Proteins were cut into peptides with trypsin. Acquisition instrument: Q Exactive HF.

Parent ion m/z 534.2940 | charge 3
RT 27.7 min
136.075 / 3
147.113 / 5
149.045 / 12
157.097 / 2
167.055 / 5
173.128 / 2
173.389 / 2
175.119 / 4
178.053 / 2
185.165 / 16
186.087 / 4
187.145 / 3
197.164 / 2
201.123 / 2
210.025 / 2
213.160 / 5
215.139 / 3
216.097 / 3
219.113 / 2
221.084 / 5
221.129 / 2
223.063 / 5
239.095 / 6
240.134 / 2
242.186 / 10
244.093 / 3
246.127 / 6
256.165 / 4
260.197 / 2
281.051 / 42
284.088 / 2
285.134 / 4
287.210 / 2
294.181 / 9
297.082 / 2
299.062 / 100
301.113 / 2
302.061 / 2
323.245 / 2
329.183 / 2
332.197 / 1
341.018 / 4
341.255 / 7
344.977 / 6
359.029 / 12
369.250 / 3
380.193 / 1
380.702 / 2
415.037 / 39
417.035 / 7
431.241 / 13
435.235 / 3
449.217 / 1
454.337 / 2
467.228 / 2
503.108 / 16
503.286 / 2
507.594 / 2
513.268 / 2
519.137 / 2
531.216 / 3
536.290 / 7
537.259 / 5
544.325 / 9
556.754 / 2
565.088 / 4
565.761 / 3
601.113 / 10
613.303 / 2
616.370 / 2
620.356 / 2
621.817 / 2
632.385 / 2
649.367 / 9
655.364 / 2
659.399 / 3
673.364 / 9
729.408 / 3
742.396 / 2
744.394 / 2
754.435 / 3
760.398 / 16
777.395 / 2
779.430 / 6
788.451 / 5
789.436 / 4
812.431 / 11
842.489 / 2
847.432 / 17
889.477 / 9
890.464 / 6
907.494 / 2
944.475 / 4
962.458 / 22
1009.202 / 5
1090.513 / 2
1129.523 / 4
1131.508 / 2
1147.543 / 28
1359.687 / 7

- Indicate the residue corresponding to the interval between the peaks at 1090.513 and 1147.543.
  Measured gap 57.030 versus residue mass 57.021: a match to glycine (G).

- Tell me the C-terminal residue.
  K, lysine.

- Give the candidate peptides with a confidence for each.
  1. LKVIGQDSSEIHFK	99%

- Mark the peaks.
    147.113 y1
  294.181 y2
  431.241 y3
  544.325 y4
  673.364 y5
  760.398 y6
  380.702 y6^2+
  847.432 y7
  962.458 y8
  1090.513 y9
  1147.543 y10
  1359.687 y12
  744.394 y13^2+
  242.186 b2
  341.255 b3
  454.337 b4
  754.435 b7
  655.364 y5-H2O
  742.396 y6-H2O
  1129.523 y10-H2O
  565.761 y10-NH3^2+
  621.817 y11-H2O^2+
  323.245 b3-H2O
  301.113 int GQD
  380.193 int EIH
  467.228 int SEIH

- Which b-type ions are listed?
  b2, b3, b4 and b7.